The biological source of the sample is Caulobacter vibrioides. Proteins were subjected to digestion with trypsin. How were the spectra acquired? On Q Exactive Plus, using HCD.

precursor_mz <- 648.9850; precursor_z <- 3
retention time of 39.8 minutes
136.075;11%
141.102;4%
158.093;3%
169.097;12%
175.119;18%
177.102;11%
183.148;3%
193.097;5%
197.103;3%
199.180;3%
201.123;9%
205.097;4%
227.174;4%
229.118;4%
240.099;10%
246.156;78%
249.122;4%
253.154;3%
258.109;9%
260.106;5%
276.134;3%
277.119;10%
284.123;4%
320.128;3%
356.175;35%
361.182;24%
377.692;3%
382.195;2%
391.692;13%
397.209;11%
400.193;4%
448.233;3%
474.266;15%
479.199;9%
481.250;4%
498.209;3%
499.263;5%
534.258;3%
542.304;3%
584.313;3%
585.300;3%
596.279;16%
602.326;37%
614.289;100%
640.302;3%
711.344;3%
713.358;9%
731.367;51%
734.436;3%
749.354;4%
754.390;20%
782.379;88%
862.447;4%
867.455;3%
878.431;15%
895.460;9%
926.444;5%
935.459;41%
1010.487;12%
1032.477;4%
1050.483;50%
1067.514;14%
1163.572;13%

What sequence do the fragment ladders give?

The precursor ion at m/z 648.9850 carries charge 3+, so its neutral mass is 1943.933 Da.

y series, read from the C-terminus, starting from water plus a proton (19.018):
y1 175.119: +156.101 = R
y2 246.156: +71.037 = A
y3 361.182: +115.026 = D
y4 474.266: +113.084 = L/I
y5 602.326: +128.060 = Q
y6 731.367: +129.041 = E
y7 878.431: +147.064 = F
y8 935.459: +57.028 = G
y9 1050.483: +115.024 = D
y10 1163.572: +113.089 = L/I
From the end of the y ladder to the whole peptide (MH+): 781.37 = an unassigned stretch

Take a proton (1.007) as the start and read the b series from the N-terminus:
b? 400.193: +399.186 = an unassigned stretch
b? 499.263: +99.070 = V
b? 614.289: +115.026 = D
b? 711.344: +97.055 = P
b? 782.379: +71.035 = A
b? 895.460: +113.081 = L/I
b? 1010.487: +115.027 = D
b? 1067.514: +57.027 = G

These singly charged ions give only part of the sequence: <399.186>VDPALDGFEQLDAR. L = Leu or Ile.

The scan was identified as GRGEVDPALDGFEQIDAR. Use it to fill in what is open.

399.186: GRGE, 399.187 by calculation
The whole peptide comes to 1943.934 Da, against 1943.933 measured.

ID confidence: very strong
Ion assignments: internal PA-CO at 141.102; y1-NH3 at 158.093; internal PA at 169.097; y1 at 175.119; internal GF-CO at 177.102; b2-NH3 at 197.103; internal EV-CO at 201.123; internal GF at 205.097; internal EV at 229.118; internal EQ-H2O at 240.099; y2 at 246.156; internal FE-CO at 249.122; internal EQ at 258.109; internal FE at 277.119; internal DPA at 284.123; b7²⁺ at 356.175; y3 at 361.182; b8²⁺ at 391.692; internal DPAL at 397.209; b4 at 400.193; b9²⁺ at 448.233; y4 at 474.266; b5-H2O at 481.250; b5 at 499.263; b11²⁺ at 534.258; y5-H2O at 584.313; y5-NH3 at 585.300; b6-H2O at 596.279; y5 at 602.326; b6 at 614.289; b7 at 711.344; y6-H2O at 713.358; y6 at 731.367; b8 at 782.379; y7 at 878.431; b9 at 895.460; y8 at 935.459; b10 at 1010.487; y9-H2O at 1032.477; y9 at 1050.483; b11 at 1067.514; y10 at 1163.572